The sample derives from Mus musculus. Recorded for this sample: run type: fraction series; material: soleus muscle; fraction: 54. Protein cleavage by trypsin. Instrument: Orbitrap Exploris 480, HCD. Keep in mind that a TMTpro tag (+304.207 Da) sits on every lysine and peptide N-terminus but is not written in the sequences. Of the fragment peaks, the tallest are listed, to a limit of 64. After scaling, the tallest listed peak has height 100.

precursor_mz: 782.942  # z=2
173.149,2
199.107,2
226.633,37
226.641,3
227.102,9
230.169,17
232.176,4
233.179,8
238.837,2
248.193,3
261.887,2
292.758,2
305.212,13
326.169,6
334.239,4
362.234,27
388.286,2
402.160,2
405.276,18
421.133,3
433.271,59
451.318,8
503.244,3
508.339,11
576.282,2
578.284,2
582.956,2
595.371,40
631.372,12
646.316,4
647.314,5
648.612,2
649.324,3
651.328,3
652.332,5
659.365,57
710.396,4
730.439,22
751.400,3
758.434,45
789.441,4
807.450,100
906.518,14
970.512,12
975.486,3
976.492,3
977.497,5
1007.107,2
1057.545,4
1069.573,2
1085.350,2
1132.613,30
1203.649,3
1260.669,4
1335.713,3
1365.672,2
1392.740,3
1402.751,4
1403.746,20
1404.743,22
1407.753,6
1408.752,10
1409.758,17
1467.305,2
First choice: GAPEVPDSGK
P(correct): 99%
Modified residues: only the fixed ones | Explained intensity: 69% | Order not fixed by the main ion series: P3-E4
Identified fragments: PE-CO internal 199.107 | PE internal 227.102 | cleaved tag 305.212 | PEV internal 326.169 | a(1) 334.239 | b(1) 362.234 | a(2) 405.276 | b(2) 433.271 | y(1) 451.318 | y(2) 508.339 | y(3) 595.371 | a(4) 631.372 | b(4) 659.365 | y(4) 710.396 | a(5) 730.439 | b(5) 758.434 | y(5)-H2O 789.441 | y(5) 807.450 | y(6) 906.518 | b(7) 970.512 | b(8) 1057.545 | y(8) 1132.613 | y(9) 1203.649